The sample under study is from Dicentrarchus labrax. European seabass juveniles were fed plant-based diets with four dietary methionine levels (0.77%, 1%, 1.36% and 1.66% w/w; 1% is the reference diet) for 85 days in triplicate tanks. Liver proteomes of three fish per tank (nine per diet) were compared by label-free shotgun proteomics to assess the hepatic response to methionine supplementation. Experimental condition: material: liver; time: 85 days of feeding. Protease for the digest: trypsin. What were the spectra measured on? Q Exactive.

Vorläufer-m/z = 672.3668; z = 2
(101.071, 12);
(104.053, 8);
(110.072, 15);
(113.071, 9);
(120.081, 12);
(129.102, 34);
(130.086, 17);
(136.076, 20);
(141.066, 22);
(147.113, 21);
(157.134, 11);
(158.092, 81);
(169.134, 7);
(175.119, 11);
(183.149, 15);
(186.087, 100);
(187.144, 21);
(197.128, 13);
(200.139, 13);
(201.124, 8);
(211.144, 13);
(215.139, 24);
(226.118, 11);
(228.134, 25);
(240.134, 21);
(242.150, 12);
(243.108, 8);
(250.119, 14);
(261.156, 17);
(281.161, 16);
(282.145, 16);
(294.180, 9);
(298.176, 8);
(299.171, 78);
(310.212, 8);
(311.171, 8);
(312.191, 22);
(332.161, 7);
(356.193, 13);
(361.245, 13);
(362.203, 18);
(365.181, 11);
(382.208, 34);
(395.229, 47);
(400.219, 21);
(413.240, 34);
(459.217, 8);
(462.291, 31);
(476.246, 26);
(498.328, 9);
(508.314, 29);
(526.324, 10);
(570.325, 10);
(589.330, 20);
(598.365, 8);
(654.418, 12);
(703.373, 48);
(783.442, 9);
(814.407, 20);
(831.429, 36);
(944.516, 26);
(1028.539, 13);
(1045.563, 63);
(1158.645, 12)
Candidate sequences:
1. NALTLQNLNTNK [99%]
Molecular formula: C56H98N18O20 | Monoisotopic mass: 1342.7205 Da | Precursor mass error: -1.1 ppm | Intensity explained: 64% | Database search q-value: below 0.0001 | Order taken from the database: N1-A2
Identified fragments: b2 186.087, a2 158.092, b3 299.171, y9 1045.563, y6 703.373, y7 831.429, y1-H2O 129.102, b4-H2O 382.208, y8 944.516, y4 476.246, internal NL 228.134, internal LT 215.139, y1 147.113, internal LT-CO 187.144, b4 400.219, y7-NH3 814.407, y5 589.330, y3 362.203, y2 261.156, y1-NH3 130.086, b3-NH3 282.145, b3-H2O 281.161, y9-NH3 1028.539, internal LT-H2O 197.128, internal NL-CO 200.139, internal LQN 356.193, imm(Q) 101.071, y10 1158.645, internal LQ 242.150, internal QN 243.108, y4-NH3 459.217